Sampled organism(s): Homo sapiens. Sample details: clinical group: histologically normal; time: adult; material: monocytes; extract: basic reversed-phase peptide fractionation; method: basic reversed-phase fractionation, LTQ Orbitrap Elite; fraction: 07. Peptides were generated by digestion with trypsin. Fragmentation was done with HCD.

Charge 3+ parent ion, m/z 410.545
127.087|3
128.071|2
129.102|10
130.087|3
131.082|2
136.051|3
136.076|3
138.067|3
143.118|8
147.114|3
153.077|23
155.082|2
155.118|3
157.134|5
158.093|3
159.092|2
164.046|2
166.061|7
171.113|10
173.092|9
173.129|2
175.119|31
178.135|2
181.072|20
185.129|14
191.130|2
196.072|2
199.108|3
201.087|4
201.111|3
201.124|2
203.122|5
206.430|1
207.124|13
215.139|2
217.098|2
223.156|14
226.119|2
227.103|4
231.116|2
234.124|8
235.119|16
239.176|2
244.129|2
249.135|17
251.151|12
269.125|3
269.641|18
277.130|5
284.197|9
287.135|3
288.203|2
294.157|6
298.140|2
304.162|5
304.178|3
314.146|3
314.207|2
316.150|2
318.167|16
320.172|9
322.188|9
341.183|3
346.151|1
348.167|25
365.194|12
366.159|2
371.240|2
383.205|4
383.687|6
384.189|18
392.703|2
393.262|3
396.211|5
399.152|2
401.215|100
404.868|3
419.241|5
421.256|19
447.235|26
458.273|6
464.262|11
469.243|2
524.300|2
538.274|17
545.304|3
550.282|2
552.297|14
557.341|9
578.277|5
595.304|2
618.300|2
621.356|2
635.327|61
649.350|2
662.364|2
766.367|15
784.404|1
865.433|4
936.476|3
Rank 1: [Carbamyl]-HLAVMPHPER
Probability: 0.99
Calculated monoisotopic mass: 1228.6135 Da
Source protein: Phosphoribosylformylglycinamidine synthase (PFAS, O15067)
Taxon: Homo sapiens
Measured neutral mass: 1228.613 Da
Marked peaks:
m/z 143.118: int(AV-CO)
m/z 153.077: a1
m/z 157.134: int(LA-CO)
m/z 158.093: y1-NH3
m/z 171.113: int(AV)
m/z 175.119: y1
m/z 181.072: b1
m/z 185.129: int(LA)
m/z 199.108: int(PE-CO)
m/z 201.111: y3++
m/z 203.122: int(VM-CO)
m/z 207.124: int(PH-CO)
m/z 227.103: int(PE)
m/z 231.116: int(VM)
m/z 235.119: int(PH)
m/z 269.641: y4++
m/z 284.197: int(LAV)
m/z 287.135: y2-NH3
m/z 294.157: b2
m/z 304.162: y2
m/z 318.167: y5++
m/z 365.194: b3
m/z 366.159: int(MPH)
m/z 383.205: y3-H2O
m/z 383.687: y6++
m/z 384.189: y3-NH3
m/z 401.215: y3
m/z 404.868: precursor-NH3+++
m/z 464.262: b4
m/z 538.274: y4
m/z 595.304: b5
m/z 618.300: y5-NH3
m/z 635.327: y5
m/z 766.367: y6
m/z 865.433: y7
m/z 936.476: y8